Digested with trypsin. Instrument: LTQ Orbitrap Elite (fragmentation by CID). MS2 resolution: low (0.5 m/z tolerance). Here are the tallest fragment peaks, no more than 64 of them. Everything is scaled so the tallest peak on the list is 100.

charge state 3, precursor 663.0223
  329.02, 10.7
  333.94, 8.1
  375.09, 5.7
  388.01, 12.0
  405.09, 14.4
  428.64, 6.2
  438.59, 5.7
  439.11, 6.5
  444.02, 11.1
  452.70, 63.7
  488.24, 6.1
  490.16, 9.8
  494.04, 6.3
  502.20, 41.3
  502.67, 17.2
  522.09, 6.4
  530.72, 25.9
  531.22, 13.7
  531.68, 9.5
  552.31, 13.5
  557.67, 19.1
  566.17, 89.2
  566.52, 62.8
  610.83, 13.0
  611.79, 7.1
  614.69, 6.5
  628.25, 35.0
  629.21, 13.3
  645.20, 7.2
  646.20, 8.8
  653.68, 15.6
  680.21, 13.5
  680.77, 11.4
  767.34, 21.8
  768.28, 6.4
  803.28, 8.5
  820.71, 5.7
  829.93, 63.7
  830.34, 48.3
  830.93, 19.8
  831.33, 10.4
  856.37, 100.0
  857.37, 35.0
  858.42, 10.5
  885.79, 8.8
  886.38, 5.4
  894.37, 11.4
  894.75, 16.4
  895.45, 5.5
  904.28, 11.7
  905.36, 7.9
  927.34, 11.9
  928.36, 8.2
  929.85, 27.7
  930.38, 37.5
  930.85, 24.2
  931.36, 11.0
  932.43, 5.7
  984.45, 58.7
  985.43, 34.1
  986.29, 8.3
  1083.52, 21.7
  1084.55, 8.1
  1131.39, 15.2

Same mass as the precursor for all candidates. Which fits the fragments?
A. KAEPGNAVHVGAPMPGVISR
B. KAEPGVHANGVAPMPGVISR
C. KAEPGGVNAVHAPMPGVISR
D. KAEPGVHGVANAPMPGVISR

A
How many b and y ions match? 22 for A, 18 for B, 15 for C and 16 for D.

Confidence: 99%
Assigned peaks: b3 = 329.02, y3 = 375.09, y8^2 = 428.64, b9^2 = 452.70, b10^2 = 502.20, b11^2 = 530.72, y5 = 531.22, b12^2 = 566.17, y12^2 = 610.83, b13^2 = 614.69, y6 = 628.25, y6+i = 629.21, b14^2 = 680.21, b8 = 767.34, b8+i = 768.28, y17^2 = 829.93, y8 = 856.37, y8+i = 857.37, b9-H2O = 886.38, y18^2 = 894.37, b9 = 904.28, b9+i = 905.36, y9 = 927.34, y9+i = 928.36, y19^2 = 930.38, y10 = 984.45, y10+i = 985.43, y11 = 1083.52, y11+i = 1084.55, b12 = 1131.39